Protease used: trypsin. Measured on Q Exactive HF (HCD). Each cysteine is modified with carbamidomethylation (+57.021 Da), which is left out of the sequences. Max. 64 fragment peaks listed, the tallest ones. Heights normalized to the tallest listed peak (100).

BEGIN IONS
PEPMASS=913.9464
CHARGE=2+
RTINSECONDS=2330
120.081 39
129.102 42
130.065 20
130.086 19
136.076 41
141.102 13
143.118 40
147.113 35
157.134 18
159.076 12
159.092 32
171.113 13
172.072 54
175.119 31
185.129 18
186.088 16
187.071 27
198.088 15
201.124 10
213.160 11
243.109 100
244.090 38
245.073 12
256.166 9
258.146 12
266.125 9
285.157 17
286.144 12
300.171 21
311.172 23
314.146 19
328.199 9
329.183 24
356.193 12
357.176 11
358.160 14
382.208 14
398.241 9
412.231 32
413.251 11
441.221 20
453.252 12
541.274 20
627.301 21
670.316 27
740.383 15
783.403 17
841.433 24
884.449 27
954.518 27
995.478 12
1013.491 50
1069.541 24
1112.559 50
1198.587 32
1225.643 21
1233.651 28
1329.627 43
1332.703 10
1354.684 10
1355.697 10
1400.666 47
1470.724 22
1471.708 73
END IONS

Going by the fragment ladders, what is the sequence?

The 2+ precursor ion, m/z 913.9464, has neutral mass 1825.878 Da.

y ladder, read from the C-terminal end, beginning with water plus a proton (19.018):
y1 175.119: +156.101 = R
y3 441.221: +266.102 = perhaps E + H (order unknown)
y4 627.301: +186.080 = W
y5 740.383: +113.082 = L/I
y6 841.433: +101.050 = T
y7 954.518: +113.085 = L/I
y8 1069.541: +115.023 = D
y9 1198.587: +129.046 = E
y10 1329.627: +131.040 = M
y11 1400.666: +71.039 = A
y12 1471.708: +71.042 = A
From the final y ion to the full peptide (MH+): 355.18 = a gap (residues unknown)

For the b series, read from the N-terminus and start from a proton (1.007):
b2 172.072: +171.065 = perhaps G + N (order unknown)
b3 243.109: +71.037 = A
b4 356.193: +113.084 = L/I

That gives [171.065]ALAAMEDLTLW[266.102]R; these steps do not settle the rest. Mass does not tell L from I, so L stands for either.

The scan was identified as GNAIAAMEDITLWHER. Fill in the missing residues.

171.065: GN, 171.064 by calculation
266.102: HE, 266.102 by calculation
The peptide's calculated mass is 1825.878 Da.

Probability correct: 99%
Fragment matches: 175.12 is y1 | 441.22 is y3 | 627.30 is y4 | 740.38 is y5 | 841.43 is y6 | 954.52 is y7 | 1069.54 is y8 | 1198.59 is y9 | 1329.63 is y10 | 1400.67 is y11 | 1471.71 is y12 | 172.07 is b2 | 243.11 is b3 | 356.19 is b4 | 328.20 is a4 | 256.17 is AIA internal | 358.16 is EDI internal | 159.09 is immonium W